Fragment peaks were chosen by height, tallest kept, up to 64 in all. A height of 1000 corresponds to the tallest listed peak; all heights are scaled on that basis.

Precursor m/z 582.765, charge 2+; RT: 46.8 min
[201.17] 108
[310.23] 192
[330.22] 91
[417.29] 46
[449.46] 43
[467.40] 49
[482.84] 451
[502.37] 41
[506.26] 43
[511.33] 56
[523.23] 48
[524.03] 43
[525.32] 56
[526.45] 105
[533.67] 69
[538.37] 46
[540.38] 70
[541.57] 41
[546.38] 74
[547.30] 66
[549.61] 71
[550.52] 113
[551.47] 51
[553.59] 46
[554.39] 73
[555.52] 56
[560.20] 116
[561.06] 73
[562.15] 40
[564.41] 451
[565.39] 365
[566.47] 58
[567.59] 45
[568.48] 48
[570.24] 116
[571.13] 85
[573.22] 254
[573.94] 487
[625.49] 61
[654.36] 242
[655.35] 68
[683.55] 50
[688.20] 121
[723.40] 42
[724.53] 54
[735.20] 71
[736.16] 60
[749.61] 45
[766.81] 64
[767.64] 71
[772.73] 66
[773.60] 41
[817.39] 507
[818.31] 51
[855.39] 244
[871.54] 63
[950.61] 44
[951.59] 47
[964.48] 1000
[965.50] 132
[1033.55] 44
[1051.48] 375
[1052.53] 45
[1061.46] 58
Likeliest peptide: ISFYNDDYK (firm)
Molecular formula: C54H73N11O18 | Intensity explained: 55% | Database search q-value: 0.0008 | Protein: DNA helicase, UvrD/REP type (CD630_13300, Q18BJ7) | Location: 179-187 | Organism: Clostridioides difficile | Observed mass: 1163.515 Da
Peak assignments:
b(2) 201.17
y(2) 310.23
b(3)-H2O 330.22
y(7)^2 482.84
b(4) 511.33
y(4)-NH3 523.23
y(8)^2 526.45
y(4) 540.38
precursor-H2O^2 573.94
y(5) 654.36
y(5) iso1 655.35
b(6)-NH3 723.40
y(6) 817.39
y(6) iso1 818.31
b(7) 855.39
y(7) 964.48
y(7) iso1 965.50
y(8)-H2O 1033.55
y(8) 1051.48
y(8) iso1 1052.53

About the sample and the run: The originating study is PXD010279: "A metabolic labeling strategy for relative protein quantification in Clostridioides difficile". Biological source: Clostridioides difficile 630. Conditions of this sample: strain: 630Δerm; material: cells; extract: cytosolic protein fraction; medium: brain heart infusion (BHI) complex medium; time: late exponential phase; internal standard: 15N-labelled cells grown on 15N-CDCM. The digestion used trypsin. The spectra come from LTQ Orbitrap Velos, and fragmentation was by CID. Fragment tolerance: 0.5 m/z.